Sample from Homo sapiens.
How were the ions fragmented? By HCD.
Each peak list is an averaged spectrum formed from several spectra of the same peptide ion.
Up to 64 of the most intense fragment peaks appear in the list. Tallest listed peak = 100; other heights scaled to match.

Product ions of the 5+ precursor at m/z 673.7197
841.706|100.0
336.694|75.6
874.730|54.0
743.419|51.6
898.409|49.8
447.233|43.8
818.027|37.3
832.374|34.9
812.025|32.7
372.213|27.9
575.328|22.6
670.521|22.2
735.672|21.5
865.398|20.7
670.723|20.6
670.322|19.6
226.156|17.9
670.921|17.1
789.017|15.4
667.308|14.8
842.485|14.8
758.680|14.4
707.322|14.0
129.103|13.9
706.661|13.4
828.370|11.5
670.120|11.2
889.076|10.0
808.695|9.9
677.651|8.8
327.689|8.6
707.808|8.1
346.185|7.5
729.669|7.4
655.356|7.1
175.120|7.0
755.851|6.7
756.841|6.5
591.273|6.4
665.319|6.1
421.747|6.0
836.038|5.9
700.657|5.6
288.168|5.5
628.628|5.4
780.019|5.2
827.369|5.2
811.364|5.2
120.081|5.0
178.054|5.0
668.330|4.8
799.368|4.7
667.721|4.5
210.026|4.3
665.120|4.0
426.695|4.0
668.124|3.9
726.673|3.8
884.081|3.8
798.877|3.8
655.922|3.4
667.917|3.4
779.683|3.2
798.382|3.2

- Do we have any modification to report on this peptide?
  Modified: yes (acetylation on the N-terminus, carbamidomethylation on C2, carbamidomethylation on C11 and carbamidomethylation on C20).

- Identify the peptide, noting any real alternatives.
  (+42.01)-SC(+57.02)RSYRISSGC(+57.02)GVTRNFSSC(+57.02)SAVAPKTGNR (confidence 0.99)

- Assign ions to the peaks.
  841.706 -> b22(3+), 336.694 -> y6(2+), 874.730 -> b23(3+), 743.419 -> y7, 898.409 -> b24(3+), 447.233 -> y4, 818.027 -> b21(3+), 372.213 -> y7(2+), 575.328 -> y5, 670.521 -> parent-H2O(5+)+2i, 735.672 -> b19(3+), 670.723 -> parent-H2O(5+)+3i, 670.322 -> parent-H2O(5+)+i, 226.156 -> internal PK, 789.017 -> b20(3+), 842.485 -> y8, 706.661 -> b18(3+), 670.120 -> parent-H2O(5+), 677.651 -> b17(3+), 327.689 -> y6-H2O(2+), 346.185 -> y3, 655.356 -> y6-NH3, 175.120 -> y1, 756.841 -> b13(2+), 421.747 -> y8(2+), 288.168 -> y5(2+), 628.628 -> b16(3+), 120.081 -> imm F, 799.368 -> y15(2+)+2i, 426.695 -> b6(2+), 798.877 -> y15(2+)+i, 798.382 -> y15(2+)

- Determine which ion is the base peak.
  That's b22(3+) at m/z 841.706, in other words the first 22 residues (SCRSYRISSGCGVTRNFSSCSA), charge 3+.

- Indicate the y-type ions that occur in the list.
  y1, y3, y4, y5, y6, y7, y8 and y15.

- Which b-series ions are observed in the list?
  b6, b13, b16, b17, b18, b19, b20, b21, b22, b23 and b24.

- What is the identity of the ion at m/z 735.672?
  At m/z 735.672: b19(3+), corresponding to the first 19 residues (SCRSYRISSGCGVTRNFSS), charge 3+.